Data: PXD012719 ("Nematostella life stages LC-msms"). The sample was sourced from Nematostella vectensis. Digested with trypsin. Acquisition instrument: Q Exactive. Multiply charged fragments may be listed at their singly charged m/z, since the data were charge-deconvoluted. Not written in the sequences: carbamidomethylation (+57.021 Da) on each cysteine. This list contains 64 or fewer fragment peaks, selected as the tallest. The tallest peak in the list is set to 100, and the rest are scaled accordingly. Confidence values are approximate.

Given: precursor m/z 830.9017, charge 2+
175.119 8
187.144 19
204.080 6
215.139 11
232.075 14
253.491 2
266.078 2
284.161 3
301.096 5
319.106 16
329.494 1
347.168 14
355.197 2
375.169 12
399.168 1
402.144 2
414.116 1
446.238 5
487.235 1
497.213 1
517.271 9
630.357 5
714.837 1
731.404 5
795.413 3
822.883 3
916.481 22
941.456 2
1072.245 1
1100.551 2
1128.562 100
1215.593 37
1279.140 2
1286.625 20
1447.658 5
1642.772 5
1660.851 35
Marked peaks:
175.119,y1 +R
347.168,y3 +GD
446.238,y4 +V
517.271,y5 +A
630.357,y6 +L
731.404,y7 +T
916.481,y9 +GQ
1128.562,y11 +PD
1215.593,y12 +S
1286.625,y13 +A
215.139,b2 +TI
375.169,b3 +C
187.144,a2
204.080,internal CA-CO
232.075,internal CA
301.096,internal CAS-H2O
319.106,internal CAS
ID: TICASPDGQTLAVGDR - 0.99
Molecular formula: C67H113N21O26S | Monoisotopic mass: 1659.7886 Da | Precursor error: +0.1 ppm | Share of listed intensity explained: 80% | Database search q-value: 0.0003 | Source protein: Uncharacterized protein (NEMVEDRAFT_v1g83048, A7RJA6) | Position in protein: 391-406 | Species: Nematostella vectensis | Measured neutral mass: 1659.789 Da | Order not shown by the fragments: T1-I2, P6-D7, G8-Q9, G14-D15